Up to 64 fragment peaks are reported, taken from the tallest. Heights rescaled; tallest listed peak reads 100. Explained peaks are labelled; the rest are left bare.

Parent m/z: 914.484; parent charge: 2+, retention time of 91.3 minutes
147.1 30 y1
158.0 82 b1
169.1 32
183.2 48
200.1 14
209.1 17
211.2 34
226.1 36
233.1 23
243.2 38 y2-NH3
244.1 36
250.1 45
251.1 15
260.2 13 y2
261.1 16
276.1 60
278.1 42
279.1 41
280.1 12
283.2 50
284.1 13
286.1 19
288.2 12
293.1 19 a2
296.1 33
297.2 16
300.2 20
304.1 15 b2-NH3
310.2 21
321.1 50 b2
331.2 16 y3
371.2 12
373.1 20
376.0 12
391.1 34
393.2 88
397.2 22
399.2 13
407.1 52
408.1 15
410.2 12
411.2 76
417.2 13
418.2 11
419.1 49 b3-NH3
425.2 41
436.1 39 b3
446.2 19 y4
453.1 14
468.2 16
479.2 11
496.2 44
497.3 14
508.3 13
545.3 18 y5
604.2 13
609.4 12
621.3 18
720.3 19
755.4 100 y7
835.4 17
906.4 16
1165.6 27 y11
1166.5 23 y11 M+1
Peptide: [Carbamyl]-NYDQVPANKPIVDAIK 0.90
Modified residues: carbamylation on the N-terminus
Chemical formula: C81H130N22O26
Matched intensity: 30%
Neutral mass: 1826.953 Da

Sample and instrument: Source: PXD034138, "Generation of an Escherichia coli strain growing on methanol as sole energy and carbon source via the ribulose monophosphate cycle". The sample analysed here came from Escherichia coli. The study compares the proteome of an ancestral methanol-dependent Escherichia coli strain (BW25113 ΔfrmA ΔtpiA expressing mdh, hps and phi) grown on methanol plus pyruvate with that of an evolved synthetic methylotroph grown on methanol alone. Five biological replicate cultures per strain were harvested at mid-exponential phase and analysed by label-free proteomics. Conditions of this sample: material: cells. The protease here was trypsin. The peptides were measured on Orbitrap Fusion Lumos. Fragment tolerance: 0.5 m/z.